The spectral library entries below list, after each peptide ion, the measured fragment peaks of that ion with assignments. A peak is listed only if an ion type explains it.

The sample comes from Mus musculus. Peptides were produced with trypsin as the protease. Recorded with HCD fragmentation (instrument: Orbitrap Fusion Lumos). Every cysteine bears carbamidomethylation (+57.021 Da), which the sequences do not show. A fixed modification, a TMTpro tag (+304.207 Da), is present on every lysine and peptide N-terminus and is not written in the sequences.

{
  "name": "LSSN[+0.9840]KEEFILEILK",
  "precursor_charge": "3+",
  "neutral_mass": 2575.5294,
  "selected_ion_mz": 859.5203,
  "mzs": [305.215, 418.298, 451.319, 564.404, 677.488, 699.394, 707.389, 772.927, 806.531, 829.471, 886.008, 919.617, 935.583, 950.536],
  "intensities": [42, 45, 100, 63, 40, 24, 64, 46, 33, 32, 25, 34, 32, 62],
  "annotation": ["tag ion", "b1", "y1", "y2", "y3", "b7^2", "b4", "b8^2", "y4", "b9^2", "b10^2", "y5", "y10^2", "b11^2"]
}
Reliability: 99%